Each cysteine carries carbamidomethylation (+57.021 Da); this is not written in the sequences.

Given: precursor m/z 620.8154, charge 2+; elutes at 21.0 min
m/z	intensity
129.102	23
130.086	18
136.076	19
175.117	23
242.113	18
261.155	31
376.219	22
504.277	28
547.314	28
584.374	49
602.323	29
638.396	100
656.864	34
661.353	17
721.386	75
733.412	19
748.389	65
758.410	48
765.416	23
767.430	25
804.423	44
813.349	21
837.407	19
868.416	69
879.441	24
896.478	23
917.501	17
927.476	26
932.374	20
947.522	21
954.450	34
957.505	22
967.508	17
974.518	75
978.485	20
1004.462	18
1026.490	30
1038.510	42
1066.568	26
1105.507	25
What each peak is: 376.219 is y3 +TQK, 721.386 is y6 +TPF, 868.416 is y7 +M(ox), 1038.510 is y9 +GL, 129.102 is y1-18, 130.086 is y1-17, 602.323 is y5-18, 804.423 is y7-64, 242.113 is b3-18
Candidate peptides: {"TTGLM(ox)TPFTQK": "90%"}
Modified residues: oxidation on M5
Elemental formula: C54H89N13O18S
Calculated monoisotopic mass: 1239.6169 Da
Mass error: -0.5 ppm
Cleavages seen: 4 of 10
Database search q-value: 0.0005
Protein: Uncharacterized protein (PPAR00522_LOCUS8951, A0A7S0UYQ6)
Observed mass: 1239.616 Da

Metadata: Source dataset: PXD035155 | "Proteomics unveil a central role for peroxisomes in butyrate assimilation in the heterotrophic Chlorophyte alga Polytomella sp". The sample was sourced from Polytomella sp. SAG 198.80. Sample details: strain: SAG 198.80; material: cells; medium: HAP medium with acetate (1 gC/L); time: exponential growth phase. Peptides were produced with trypsin as the protease. Data were collected on Q Exactive HF.